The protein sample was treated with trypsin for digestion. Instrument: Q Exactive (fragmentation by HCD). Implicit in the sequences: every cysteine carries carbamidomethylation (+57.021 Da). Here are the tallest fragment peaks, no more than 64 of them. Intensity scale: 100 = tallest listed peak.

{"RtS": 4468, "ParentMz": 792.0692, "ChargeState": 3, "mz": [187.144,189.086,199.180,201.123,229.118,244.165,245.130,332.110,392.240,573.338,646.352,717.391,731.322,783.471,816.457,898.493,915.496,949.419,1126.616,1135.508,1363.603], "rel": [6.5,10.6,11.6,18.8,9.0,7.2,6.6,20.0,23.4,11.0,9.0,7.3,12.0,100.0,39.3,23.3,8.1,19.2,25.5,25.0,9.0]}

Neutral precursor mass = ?
The m/z less the proton mass (1.00728), all multiplied by 3, is 2373.186 Da.

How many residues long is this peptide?
Length: 19 residues.

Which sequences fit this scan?
  SEDINKFDWLDLDPLSK[GG]PK [99%]

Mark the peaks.
a2 = 189.09; internal LS = 201.12; internal DI = 229.12; y2 = 244.17; b3 = 332.11; y6(2+) = 392.24; y4 = 573.34; y6 = 783.47; y7 = 898.49; b8 = 949.42; y9 = 1126.62; b9 = 1135.51; b11 = 1363.60

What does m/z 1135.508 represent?
m/z 1135.508 is assigned as b9, that is, the first 9 residues (SEDINKFDW), charge 1+.

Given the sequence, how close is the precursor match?
m/z calculated: 792.0690. Resulting error: +0.2 ppm.